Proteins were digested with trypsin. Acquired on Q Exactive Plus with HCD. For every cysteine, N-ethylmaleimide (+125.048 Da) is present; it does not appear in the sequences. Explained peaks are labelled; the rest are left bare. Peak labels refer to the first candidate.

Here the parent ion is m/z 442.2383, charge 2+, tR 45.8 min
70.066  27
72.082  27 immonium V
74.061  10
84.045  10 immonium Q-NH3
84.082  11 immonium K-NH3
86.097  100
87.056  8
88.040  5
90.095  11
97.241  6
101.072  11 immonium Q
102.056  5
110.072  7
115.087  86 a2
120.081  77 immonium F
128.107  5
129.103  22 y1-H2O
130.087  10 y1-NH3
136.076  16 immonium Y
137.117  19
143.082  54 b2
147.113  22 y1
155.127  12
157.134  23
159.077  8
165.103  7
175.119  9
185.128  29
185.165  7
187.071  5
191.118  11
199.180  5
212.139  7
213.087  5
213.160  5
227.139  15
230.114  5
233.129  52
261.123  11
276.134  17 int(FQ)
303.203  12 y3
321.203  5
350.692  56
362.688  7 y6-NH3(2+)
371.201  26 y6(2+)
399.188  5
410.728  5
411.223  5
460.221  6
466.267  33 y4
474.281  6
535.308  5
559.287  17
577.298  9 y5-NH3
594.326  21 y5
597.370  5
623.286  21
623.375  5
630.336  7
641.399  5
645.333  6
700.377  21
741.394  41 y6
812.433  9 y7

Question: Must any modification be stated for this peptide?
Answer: None to report.

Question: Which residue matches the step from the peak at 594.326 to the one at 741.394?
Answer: Peak-to-peak difference 147.068; matches phenylalanine (F), residue mass 147.068.

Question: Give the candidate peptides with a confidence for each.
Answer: AAFQYGVK, 99%

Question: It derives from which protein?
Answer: Beag (beag, Q9VHH8), residues 493 to 500.